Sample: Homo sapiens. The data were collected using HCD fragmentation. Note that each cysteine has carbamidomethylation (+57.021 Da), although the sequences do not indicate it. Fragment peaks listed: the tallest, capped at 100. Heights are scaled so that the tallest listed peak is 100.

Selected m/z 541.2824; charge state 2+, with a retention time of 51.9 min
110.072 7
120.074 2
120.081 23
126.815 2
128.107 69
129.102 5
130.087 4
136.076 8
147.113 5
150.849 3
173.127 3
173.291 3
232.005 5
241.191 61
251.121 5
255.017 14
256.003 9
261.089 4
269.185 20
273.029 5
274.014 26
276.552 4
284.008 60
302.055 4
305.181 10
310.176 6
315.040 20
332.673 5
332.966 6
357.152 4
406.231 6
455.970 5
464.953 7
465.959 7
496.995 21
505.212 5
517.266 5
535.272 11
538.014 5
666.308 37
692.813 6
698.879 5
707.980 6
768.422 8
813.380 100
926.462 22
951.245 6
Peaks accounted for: 120.08 = imm(F) | 128.11 = a1 | 129.10 = y1-H2O | 130.09 = y1-NH3 | 147.11 = y1 | 241.19 = a2 | 261.09 = ME internal | 269.19 = b2 | 305.18 = y3 | 406.23 = y4 | 535.27 = y5 | 666.31 = y6 | 813.38 = y7 | 926.46 = y8
Proposed sequence: (ac)-LLFMETSAK, 50% / (ac)-LIFMETSAK, 50%
Mass alone cannot separate the I and L versions.